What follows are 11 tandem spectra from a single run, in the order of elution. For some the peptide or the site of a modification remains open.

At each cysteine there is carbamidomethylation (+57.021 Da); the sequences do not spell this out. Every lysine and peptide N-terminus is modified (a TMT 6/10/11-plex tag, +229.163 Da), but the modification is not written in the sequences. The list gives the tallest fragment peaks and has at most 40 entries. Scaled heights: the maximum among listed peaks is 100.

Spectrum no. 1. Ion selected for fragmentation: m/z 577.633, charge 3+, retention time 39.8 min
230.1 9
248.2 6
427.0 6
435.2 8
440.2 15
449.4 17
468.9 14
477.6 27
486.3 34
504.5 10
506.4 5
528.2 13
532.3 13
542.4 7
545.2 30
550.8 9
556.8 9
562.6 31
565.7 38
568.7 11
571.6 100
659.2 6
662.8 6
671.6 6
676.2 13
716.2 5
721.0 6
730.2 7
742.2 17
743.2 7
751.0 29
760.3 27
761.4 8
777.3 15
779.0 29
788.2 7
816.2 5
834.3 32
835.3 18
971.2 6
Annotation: 676.2: y(6); 777.3: y(7); 834.3: y(8); 971.2: y(9); 486.3: y(9)++; 760.3: b(5); 449.4: b(6)++; 556.8: b(9)++; 671.6: b(11)++; 779.0: b(13)++; 742.2: b(5)-H2O; 468.9: b(7)-H2O++; 662.8: b(11)-H2O++; 571.6: precursor-H2O+++; 761.4: b(5) iso1; 835.3: y(8) iso1
Putative peptide: TINTTHGTGTEVDR
Probability: 99%
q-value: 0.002

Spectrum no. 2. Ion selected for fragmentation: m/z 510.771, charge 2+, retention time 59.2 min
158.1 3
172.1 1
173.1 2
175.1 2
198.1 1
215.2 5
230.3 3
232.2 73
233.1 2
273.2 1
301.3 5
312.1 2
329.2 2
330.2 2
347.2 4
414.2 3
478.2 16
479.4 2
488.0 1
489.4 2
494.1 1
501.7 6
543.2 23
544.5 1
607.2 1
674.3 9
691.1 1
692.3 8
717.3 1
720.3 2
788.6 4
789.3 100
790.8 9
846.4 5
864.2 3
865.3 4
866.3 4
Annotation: 175.1: y(1); 232.2: y(2); 347.2: y(3); 478.2: y(4); 720.3: y(6); 301.3: b(1); 414.2: b(2); 543.2: b(3); 674.3: b(4); 789.3: b(5); 846.4: b(6); 158.1: y(1)-NH3; 215.2: y(2)-NH3; 329.2: y(3)-H2O; 501.7: precursor-H2O++
Putative peptide: ALEMN(deam)GR
Probability: 99%
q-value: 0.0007

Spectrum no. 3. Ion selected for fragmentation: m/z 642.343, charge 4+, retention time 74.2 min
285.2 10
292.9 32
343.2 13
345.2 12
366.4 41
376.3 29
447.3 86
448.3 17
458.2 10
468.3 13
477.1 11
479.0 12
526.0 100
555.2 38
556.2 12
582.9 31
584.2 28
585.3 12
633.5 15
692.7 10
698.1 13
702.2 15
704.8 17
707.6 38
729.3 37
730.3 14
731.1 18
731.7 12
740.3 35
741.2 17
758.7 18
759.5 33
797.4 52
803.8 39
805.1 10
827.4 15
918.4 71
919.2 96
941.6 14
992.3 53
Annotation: 376.3: y(1); 447.3: y(2); 584.2: y(3); 292.9: y(3)++; 366.4: y(4)++; 702.2: y(10)++; 758.7: y(11)++; 526.0: b(5)++; 582.9: b(6)++; 704.8: b(8)++; 740.3: b(9)++; 797.4: b(10)++; 918.4: b(12)++; 992.3: b(13)++; 707.6: b(14)+++; 468.3: b(4)++ or y(10)+++; 448.3: y(2) iso1; 585.3: y(3) iso1
Putative peptide: YKGQN(deam)NDEALQDFHAK
Probability: 70%
Could also be: YKGQNN(deam)DEALQDFHAK, 20%; YKGQ(deam)NNDEALQDFHAK, 10%
Localization is not certain.

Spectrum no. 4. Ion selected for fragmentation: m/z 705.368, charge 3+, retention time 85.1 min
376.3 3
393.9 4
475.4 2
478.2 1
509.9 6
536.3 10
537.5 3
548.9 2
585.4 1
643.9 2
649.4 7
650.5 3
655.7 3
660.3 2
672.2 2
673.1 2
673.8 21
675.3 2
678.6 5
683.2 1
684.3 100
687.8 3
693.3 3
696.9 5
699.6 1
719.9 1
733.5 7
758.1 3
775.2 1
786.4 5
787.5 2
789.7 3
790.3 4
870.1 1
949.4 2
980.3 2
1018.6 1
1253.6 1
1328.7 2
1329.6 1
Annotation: 376.3: y(1); 536.3: y(2); 649.4: y(3); 786.4: y(4); 393.9: y(4)++; 949.4: y(5); 585.4: b(3); 1018.6: b(7); 509.9: b(7)++; 1328.7: b(9); 733.5: b(10)++; 537.5: y(2) iso1; 650.5: y(3) iso1; 787.5: y(4) iso1; 1329.6: b(9) iso1
Putative peptide: NQLSM(ox)QAFYHLCK
Probability: 99%
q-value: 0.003

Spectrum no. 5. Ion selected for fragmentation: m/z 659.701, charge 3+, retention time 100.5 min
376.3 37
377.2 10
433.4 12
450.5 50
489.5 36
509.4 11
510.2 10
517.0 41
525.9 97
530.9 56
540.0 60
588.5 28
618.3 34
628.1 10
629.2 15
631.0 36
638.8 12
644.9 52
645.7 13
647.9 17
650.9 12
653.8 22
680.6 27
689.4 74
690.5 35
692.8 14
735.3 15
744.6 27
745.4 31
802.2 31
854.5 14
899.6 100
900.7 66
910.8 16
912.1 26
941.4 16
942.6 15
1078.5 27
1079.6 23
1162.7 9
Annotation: 376.3: y(1); 489.5: y(2); 618.3: y(3); 689.4: y(4); 802.2: y(5); 899.6: y(6); 450.5: y(6)++; 854.5: b(5); 941.4: b(6); 1078.5: b(7); 540.0: b(7)++; 588.5: b(8)++; 644.9: b(9)++; 680.6: b(10)++; 745.4: b(11)++; 735.3: b(4)-H2O; 530.9: b(7)-H2O++; 653.8: precursor-H2O+++; 377.2: y(1) iso1; 690.5: y(4) iso1; 900.7: y(6) iso1; 1079.6: b(7) iso1
Putative peptide: DFW(kyn)ATSHPIAELK
Probability: 85%
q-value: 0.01

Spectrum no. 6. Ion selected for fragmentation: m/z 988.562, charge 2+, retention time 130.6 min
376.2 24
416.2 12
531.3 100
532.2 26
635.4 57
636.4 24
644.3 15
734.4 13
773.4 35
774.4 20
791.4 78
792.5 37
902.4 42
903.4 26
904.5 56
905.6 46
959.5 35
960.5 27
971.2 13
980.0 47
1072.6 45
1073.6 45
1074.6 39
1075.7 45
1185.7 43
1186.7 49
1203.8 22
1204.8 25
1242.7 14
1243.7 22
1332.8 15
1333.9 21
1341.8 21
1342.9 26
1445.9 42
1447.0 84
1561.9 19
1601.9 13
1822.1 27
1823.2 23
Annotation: 376.2: y(1); 635.4: y(3); 734.4: y(4); 791.4: y(5); 904.5: y(6); 1074.6: y(8); 1203.8: y(9); 1332.8: y(10); 1445.9: y(11); 416.2: b(2); 531.3: b(3); 644.3: b(4); 773.4: b(5); 902.4: b(6); 959.5: b(7); 1072.6: b(8); 1185.7: b(9); 1242.7: b(10); 1341.8: b(11); 1186.7: y(9)-NH3; 980.0: precursor-H2O++; 532.2: b(3) iso1; 636.4: y(3) iso1; 792.5: y(5) iso1; 903.4: b(6) iso1; 960.5: b(7) iso1
Putative peptide: SVDLEQ(deam)GILGVCVK
Probability: 99%
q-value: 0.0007

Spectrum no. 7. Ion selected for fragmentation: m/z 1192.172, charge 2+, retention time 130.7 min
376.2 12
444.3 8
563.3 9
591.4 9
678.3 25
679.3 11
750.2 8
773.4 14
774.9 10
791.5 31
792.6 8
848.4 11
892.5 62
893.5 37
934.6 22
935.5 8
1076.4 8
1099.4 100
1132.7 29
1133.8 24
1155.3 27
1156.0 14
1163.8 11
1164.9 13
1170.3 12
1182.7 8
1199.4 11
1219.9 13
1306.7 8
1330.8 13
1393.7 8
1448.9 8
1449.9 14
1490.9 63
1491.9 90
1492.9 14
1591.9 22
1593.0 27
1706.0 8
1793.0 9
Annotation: 376.2: y(1); 934.6: y(6); 1132.7: y(8); 1219.9: y(9); 1306.7: y(10); 1393.7: y(11); 1490.9: y(12); 1591.9: y(13); 444.3: b(2); 591.4: b(3); 678.3: b(4); 791.5: b(5); 892.5: b(6); 1076.4: b(8); 1163.8: b(9); 1448.9: b(12); 773.4: b(5)-H2O; 563.3: a(3); 1182.7: precursor-H2O++; 679.3: b(4) iso1; 792.6: b(5) iso1; 893.5: b(6) iso1; 935.5: y(6) iso1; 1133.8: y(8) iso1; 1593.0: y(13) iso1
Putative peptide: ITFSITPSSSPTPSFQVK with an M+1 precursor
Probability: 99%
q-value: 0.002

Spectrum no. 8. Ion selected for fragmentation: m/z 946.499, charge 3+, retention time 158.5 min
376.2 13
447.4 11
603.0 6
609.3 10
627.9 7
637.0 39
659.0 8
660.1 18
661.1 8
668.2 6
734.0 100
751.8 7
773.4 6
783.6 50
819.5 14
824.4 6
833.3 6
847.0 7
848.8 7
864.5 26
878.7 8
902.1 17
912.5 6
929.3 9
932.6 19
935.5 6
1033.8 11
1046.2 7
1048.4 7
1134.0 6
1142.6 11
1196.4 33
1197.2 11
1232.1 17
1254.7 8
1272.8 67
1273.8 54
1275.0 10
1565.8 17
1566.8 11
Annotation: 376.2: y(1); 447.4: y(2); 773.4: y(5); 1272.8: y(9); 637.0: y(9)++; 751.8: y(11)++; 609.3: b(3); 819.5: b(5); 932.6: b(6); 668.2: b(10)++; 734.0: b(11)++; 1565.8: b(12); 783.6: b(12)++; 1196.4: b(19)++; 1254.7: y(9)-H2O; 1273.8: y(9) iso1; 1566.8: b(12) iso1
Putative peptide: EYSPLLDSSNMVPTDWLNVAK
Probability: 90%
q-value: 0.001

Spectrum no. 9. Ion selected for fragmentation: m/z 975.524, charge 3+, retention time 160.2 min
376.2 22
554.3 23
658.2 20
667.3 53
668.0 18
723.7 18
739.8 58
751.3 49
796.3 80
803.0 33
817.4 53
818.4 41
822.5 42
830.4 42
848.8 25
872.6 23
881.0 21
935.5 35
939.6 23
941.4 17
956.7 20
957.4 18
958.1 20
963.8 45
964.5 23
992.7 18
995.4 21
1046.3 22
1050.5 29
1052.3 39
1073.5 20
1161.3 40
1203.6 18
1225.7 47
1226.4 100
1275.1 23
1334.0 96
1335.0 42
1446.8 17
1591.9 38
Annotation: 376.2: y(1); 751.3: y(4); 822.5: y(5); 935.5: y(6); 1050.5: y(7); 1334.0: y(9); 667.3: y(9)++; 1446.8: y(10); 992.7: y(15)++; 941.4: b(7); 658.2: b(11)++; 739.8: b(12)++; 1591.9: b(13); 796.3: b(13)++; 995.4: b(16)++; 1052.3: b(17)++; 1161.3: b(19)++; 1275.1: b(21)++; 1335.0: y(9) iso1
Putative peptide: HFVLSGATTN(deam)GYLPWDLAFDIK
Probability: 75%

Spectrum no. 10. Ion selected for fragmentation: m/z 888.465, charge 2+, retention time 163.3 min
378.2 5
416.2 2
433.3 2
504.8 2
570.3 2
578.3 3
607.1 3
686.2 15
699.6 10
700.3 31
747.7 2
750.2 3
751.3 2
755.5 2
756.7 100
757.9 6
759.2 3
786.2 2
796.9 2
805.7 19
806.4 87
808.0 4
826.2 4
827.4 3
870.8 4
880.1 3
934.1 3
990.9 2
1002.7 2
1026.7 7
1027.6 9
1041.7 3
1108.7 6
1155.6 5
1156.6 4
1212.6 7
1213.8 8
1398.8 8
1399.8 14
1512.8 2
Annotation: 378.2: y(3); 750.2: y(6); 416.2: b(2); 570.3: b(4); 826.2: b(6); 1026.7: b(8); 1155.6: b(9); 1212.6: b(10); 1398.8: b(11); 1156.6: b(9) iso1
Putative peptide: GEGPQQSIEGWIVF
Probability: 90%
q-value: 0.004

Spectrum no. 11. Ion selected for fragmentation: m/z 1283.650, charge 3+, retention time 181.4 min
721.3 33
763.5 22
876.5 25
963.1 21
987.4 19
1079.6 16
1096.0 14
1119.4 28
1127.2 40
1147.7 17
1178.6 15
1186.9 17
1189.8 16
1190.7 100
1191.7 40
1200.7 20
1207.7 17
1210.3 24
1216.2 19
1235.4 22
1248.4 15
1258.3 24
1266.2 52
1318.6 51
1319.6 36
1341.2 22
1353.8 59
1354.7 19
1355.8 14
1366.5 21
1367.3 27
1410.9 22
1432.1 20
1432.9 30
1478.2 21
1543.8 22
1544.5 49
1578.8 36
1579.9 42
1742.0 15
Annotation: 763.5: y(4); 876.5: y(5); 1119.4: y(7); 1318.6: y(9); 1578.8: y(11); 721.3: b(5); 1353.8: b(10); 1410.9: b(11); 1079.6: b(18)++; 1266.2: b(21)++; 1543.8: b(26)++; 1127.2: b(19)-H2O++; 1200.7: b(20)-H2O++; 1478.2: b(25)-H2O++; 1190.7: y(8) or b(9); 1319.6: y(9) iso1; 1354.7: b(10) iso1; 1579.9: y(11) iso1
Putative peptide: AYGSLLQDLYGDTELSDSLFIQADQLEEEK
Probability: 55%
Could also be: AYGSLLQDLYGDTDLSDTLFIQADQLEEEK, 30%
More than one peptide fits the precursor and some of the fragments.

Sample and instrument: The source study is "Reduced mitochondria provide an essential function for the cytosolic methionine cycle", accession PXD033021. Source species: Paratrimastix pyriformis. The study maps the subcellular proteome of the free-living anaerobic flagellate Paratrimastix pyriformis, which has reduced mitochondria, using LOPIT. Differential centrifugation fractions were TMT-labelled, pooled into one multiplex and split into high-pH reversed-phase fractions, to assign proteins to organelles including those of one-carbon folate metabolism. Recorded for this sample: material: cells; tmt channels: differential centrifugation subcellular fractions (LOPIT). The digestion used trypsin. Acquired on Orbitrap Fusion with CID. MS2 resolution: low (0.5 m/z tolerance).